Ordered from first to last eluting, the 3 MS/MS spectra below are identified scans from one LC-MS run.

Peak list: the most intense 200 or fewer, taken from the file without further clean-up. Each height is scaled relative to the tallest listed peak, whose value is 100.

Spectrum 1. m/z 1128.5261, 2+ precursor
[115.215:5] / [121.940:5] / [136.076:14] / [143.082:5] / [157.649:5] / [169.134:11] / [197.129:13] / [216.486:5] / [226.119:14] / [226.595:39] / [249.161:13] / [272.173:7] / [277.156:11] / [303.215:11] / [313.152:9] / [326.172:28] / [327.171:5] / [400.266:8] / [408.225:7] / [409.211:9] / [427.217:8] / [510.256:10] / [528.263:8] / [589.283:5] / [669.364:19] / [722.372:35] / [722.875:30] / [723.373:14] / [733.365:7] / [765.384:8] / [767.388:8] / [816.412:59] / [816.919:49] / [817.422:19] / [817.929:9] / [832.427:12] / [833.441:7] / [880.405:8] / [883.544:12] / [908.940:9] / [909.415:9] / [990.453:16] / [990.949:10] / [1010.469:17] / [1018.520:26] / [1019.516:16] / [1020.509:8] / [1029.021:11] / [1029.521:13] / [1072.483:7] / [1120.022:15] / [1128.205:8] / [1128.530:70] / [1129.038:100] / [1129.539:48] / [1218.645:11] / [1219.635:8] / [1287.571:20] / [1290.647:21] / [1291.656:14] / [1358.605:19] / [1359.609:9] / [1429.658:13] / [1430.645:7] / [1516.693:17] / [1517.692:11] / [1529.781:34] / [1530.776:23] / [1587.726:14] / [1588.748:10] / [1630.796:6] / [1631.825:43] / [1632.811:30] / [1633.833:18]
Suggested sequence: IYYGTAASAANYGGYGGNSDRK (prob. 90%)
Molecular formula: C98H142N28O34 | Precursor error: +5.9 ppm | Neutral mass: 2255.038 Da
Labelled peaks: 303.22 is y2; 733.37 is y7; 1010.47 is y10; 1287.57 is y12; 1358.61 is y13; 1429.66 is y14; 1516.69 is y15; 1587.73 is y16; 880.41 is y18^2+; 990.45 is y20^2+; 277.16 is b2; 249.16 is a2; 1120.02 is prec-NH3^2+; 1128.53 is prec^2+; 136.08 is Y immonium; 990.95 is y20^2+ M+1; 1129.04 is prec^2+ M+1; 1129.54 is prec^2+ M+2; 1359.61 is y13 M+1; 1517.69 is y15 M+1

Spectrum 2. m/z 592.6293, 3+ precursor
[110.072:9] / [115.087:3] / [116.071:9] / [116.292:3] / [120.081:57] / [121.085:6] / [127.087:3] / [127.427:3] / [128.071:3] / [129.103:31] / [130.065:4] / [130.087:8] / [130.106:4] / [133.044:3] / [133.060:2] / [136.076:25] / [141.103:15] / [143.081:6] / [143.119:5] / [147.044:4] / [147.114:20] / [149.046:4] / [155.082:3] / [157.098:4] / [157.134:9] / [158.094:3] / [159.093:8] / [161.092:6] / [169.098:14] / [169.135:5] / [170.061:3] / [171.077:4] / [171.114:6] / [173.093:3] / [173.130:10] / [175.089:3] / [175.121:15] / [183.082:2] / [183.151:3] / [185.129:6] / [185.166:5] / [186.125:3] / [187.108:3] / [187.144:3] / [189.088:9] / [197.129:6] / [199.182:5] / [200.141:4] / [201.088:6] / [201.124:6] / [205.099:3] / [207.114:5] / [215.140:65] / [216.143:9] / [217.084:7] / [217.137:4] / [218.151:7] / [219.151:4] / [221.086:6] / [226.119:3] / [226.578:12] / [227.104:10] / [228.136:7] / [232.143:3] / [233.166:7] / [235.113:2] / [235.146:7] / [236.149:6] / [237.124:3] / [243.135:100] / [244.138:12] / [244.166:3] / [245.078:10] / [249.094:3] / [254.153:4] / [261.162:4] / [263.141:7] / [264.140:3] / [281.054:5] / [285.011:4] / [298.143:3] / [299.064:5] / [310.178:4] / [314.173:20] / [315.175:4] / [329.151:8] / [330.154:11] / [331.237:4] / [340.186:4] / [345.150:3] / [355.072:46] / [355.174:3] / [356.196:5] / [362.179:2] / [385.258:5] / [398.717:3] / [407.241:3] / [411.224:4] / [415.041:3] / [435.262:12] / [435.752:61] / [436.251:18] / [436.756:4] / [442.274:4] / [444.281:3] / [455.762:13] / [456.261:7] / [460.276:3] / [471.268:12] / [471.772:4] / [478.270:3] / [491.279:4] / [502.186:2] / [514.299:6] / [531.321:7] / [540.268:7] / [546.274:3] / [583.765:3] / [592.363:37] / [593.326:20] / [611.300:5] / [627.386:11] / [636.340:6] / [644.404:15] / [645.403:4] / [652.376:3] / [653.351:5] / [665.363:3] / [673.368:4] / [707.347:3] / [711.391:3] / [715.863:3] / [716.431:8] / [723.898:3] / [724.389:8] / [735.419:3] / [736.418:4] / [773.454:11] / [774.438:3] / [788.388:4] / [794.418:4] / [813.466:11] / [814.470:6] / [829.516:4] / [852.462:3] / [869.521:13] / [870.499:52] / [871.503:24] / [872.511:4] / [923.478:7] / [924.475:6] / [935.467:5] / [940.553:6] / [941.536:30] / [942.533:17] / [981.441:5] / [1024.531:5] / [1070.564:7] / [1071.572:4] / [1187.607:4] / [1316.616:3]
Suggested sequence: STASLEYTGMVDAFRK (prob. 99%)
Molecular formula: C77H122N20O26S | Precursor error: +5.7 ppm | Neutral mass: 1774.866 Da
Labelled peaks: 147.11 is y1; 261.16 is y4^2+; 636.34 is y5; 735.42 is y6; 923.48 is y8; 1024.53 is y9; 1187.61 is y10; 1316.62 is y11; 189.09 is b2; 129.10 is y1-H2O; 130.09 is y1-NH3; 171.08 is b2-H2O; 329.15 is b4-H2O; 161.09 is a2; 120.08 is F immonium; 136.08 is Y immonium; 121.09 is F immonium M+1; 130.11 is y1-H2O M+1; 924.48 is y8 M+1

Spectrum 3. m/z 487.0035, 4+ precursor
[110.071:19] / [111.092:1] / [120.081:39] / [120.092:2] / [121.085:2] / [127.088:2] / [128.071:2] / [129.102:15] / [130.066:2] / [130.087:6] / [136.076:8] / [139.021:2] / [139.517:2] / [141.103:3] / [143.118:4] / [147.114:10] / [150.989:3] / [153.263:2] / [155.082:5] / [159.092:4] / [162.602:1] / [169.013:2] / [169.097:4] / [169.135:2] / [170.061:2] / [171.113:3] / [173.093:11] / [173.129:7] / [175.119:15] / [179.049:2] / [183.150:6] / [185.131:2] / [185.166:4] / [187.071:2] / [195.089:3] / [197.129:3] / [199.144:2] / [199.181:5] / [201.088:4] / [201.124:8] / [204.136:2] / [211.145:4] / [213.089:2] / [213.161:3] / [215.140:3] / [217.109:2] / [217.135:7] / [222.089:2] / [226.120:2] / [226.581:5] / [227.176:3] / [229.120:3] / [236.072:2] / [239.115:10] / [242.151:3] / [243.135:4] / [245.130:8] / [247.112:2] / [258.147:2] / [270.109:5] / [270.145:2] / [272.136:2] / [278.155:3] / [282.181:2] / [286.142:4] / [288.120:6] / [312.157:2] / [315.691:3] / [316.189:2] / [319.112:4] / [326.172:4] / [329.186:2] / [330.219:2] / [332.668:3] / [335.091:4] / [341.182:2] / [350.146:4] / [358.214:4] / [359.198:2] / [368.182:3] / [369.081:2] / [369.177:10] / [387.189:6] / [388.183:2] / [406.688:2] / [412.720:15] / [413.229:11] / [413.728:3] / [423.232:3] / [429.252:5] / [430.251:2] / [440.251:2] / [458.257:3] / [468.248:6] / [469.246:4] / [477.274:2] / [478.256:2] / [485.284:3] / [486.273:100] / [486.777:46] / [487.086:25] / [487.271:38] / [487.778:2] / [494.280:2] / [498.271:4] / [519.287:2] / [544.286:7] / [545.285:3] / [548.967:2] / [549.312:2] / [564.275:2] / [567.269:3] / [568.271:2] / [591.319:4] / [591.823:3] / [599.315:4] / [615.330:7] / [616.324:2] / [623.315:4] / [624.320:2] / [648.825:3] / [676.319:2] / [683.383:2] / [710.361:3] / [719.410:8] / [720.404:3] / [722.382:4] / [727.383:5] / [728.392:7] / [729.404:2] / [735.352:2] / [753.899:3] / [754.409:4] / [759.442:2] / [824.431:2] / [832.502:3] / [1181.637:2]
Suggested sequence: AETHPIDPDHISIGALMK (prob. 99%)
Molecular formula: C85H137N23O27S | Precursor error: +3.8 ppm | Neutral mass: 1943.985 Da
Labelled peaks: 147.11 is y1; 278.16 is y2; 519.29 is y5; 719.41 is y7; 832.50 is y8; 485.28 is y9^2+; 1181.64 is y11; 591.32 is y11^2+; 648.83 is y12^2+; 753.90 is y14^2+; 469.25 is y17^4+; 201.09 is b2; 129.10 is y1-H2O; 130.09 is y1-NH3; 173.09 is a2; 110.07 is H immonium; 591.82 is y11^2+ M+1

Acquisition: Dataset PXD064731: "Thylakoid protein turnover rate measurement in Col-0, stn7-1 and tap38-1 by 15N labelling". Organism: Arabidopsis thaliana. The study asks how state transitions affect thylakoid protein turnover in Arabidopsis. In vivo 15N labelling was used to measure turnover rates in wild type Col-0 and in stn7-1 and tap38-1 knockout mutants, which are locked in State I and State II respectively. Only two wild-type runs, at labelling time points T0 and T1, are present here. Conditions of this sample: strain: Col-0; genotype: wild type; treatment: 15N metabolic labelling. The peptides result from digestion with trypsin. Measured on Orbitrap Exploris 240 (HCD).